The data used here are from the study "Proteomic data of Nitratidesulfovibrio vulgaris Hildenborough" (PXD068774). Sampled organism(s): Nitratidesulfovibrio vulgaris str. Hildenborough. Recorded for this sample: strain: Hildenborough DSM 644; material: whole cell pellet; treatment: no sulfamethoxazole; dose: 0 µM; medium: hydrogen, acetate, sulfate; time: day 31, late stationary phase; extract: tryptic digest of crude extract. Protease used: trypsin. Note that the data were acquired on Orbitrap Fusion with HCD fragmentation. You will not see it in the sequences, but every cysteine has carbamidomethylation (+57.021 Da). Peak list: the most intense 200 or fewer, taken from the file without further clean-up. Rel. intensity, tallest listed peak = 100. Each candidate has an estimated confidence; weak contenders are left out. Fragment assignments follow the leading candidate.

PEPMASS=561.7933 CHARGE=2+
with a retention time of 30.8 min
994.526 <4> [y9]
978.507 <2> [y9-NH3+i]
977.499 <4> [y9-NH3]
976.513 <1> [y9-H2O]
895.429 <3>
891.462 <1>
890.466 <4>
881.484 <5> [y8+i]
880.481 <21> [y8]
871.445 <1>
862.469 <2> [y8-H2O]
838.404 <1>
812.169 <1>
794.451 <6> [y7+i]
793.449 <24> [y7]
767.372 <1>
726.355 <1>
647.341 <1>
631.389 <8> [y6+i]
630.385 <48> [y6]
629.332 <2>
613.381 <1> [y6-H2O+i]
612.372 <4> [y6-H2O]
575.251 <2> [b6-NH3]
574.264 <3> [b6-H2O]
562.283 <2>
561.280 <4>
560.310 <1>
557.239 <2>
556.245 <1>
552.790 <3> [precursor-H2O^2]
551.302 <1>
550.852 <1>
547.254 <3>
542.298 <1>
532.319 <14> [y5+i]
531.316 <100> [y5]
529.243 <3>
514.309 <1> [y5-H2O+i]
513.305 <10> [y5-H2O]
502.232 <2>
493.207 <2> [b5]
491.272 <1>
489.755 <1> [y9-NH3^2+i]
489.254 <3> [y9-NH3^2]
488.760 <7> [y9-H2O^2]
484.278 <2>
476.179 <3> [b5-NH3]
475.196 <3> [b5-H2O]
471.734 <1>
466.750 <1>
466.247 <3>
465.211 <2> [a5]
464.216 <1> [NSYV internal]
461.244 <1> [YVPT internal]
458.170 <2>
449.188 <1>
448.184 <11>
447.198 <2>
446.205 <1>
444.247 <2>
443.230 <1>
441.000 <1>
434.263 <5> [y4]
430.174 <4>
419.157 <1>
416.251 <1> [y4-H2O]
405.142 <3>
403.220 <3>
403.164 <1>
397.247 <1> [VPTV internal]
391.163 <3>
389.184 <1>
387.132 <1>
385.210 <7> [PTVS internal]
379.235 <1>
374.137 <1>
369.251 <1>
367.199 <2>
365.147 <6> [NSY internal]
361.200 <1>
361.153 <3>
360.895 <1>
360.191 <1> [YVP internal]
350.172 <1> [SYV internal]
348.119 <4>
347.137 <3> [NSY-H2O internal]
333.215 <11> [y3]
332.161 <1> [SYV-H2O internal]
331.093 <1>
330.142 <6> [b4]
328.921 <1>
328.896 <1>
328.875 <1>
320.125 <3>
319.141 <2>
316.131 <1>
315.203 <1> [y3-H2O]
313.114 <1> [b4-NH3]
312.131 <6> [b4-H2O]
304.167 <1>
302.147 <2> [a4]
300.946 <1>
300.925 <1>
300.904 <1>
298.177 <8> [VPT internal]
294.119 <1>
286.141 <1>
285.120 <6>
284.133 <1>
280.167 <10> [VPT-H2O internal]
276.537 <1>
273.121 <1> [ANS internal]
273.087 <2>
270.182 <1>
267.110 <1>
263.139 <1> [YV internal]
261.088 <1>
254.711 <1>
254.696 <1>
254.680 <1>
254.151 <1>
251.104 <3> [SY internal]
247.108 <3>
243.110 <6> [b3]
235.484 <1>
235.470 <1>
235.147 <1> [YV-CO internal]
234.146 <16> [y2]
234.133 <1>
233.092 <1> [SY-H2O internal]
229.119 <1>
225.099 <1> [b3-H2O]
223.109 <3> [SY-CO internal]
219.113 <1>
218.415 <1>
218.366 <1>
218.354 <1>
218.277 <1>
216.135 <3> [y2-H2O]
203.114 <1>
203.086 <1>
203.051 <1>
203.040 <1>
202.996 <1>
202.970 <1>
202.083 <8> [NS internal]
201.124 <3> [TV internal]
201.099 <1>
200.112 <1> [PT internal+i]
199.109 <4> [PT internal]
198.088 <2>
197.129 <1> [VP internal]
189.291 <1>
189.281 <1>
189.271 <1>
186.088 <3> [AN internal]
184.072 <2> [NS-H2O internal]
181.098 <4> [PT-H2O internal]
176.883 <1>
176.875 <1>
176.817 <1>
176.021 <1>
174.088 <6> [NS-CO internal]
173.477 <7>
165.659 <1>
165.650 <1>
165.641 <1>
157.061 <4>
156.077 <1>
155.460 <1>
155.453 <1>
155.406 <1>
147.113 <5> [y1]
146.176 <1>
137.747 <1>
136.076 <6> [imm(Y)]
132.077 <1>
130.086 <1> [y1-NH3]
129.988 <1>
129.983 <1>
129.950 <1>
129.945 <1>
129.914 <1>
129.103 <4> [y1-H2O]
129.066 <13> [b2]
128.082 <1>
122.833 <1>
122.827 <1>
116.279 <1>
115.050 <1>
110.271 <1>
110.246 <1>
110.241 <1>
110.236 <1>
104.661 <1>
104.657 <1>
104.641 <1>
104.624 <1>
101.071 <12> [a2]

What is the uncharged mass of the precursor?
Result 1121.572 Da; calc: (m/z − 1.00728) × 2.

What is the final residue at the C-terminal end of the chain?
K = lysine.

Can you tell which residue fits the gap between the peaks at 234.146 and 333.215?
Measured gap 99.069 versus residue mass 99.068: a match to valine (V).

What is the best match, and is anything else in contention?
GANSYVPTVSK
Chance of being right: 99%
Other possibilities: none

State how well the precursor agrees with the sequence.
Expected m/z 561.7931; deviation +0.3 ppm.

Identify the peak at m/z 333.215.
The m/z 333.215 peak is y3, meaning the last 3 residues (VSK), charge 1+.

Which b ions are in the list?
b2, b3, b4 and b5.

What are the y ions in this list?
y1, y2, y3, y4, y5, y6, y7, y8 and y9.